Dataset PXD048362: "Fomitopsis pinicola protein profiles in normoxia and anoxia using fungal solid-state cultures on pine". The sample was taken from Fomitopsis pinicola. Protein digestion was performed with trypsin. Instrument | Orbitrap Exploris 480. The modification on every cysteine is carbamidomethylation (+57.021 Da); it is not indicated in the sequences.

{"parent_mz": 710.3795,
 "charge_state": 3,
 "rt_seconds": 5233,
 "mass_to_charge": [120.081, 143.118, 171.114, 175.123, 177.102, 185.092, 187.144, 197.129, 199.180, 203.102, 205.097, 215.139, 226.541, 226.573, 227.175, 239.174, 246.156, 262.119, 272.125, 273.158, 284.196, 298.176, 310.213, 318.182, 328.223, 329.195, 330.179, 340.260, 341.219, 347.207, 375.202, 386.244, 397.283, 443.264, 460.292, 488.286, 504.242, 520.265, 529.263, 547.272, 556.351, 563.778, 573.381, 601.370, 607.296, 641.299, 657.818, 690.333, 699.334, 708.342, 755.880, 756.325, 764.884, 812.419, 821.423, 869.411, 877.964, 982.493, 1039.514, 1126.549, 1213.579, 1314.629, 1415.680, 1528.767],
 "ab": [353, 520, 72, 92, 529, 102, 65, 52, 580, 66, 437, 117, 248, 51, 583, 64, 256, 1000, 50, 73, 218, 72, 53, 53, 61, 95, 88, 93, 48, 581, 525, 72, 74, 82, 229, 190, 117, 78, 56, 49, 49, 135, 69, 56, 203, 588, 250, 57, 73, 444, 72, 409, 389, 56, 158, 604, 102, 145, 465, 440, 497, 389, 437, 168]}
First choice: GFGIIILTTSSGILDHEEAR [confident]
Mass error: +0.1 ppm; Intensity explained: 91%; Cleavages seen: 17 of 19; Observed mass: 2128.117 Da; Residues whose order the peaks leave open: G1-F2, A19-R20
Marked peaks:
m/z 262.12: b3+
m/z 869.41: y7+
m/z 641.30: y5+
m/z 227.18: int(II)
m/z 347.21: a4+
m/z 199.18: int(II-CO)
m/z 177.10: a2+
m/z 375.20: b4+
m/z 143.12: int(GI-CO)
m/z 1213.58: y11+
m/z 1039.51: y9+
m/z 708.34: y13++
m/z 1126.55: y10+
m/z 1415.68: y13+
m/z 205.10: b2+
m/z 756.33: y6+
m/z 764.88: y14++
m/z 1314.63: y12+
m/z 120.08: imm(F)
m/z 246.16: y2+
m/z 657.82: y12++
m/z 460.29: a5+
m/z 284.20: int(GII)
m/z 607.30: y11++
m/z 488.29: b5+
m/z 1528.77: y14+
m/z 821.42: y15++
m/z 982.49: y8+
m/z 563.78: y10++
m/z 504.24: y4+
m/z 215.14: int(LT)
m/z 877.96: b17++
m/z 185.09: int(TT-H2O)
m/z 340.26: int(III)
m/z 520.27: y9++
m/z 397.28: int(GIII)
m/z 699.33: y13-H2O++
m/z 171.11: int(GI)
m/z 755.88: y14-H2O++
m/z 203.10: int(TT)
m/z 187.14: int(LT-CO)
m/z 328.22: int(ILT)
m/z 601.37: b6+
m/z 812.42: y15-H2O++
m/z 318.18: int(FGI)
m/z 310.21: int(ILT-H2O)
m/z 197.13: int(LT-H2O)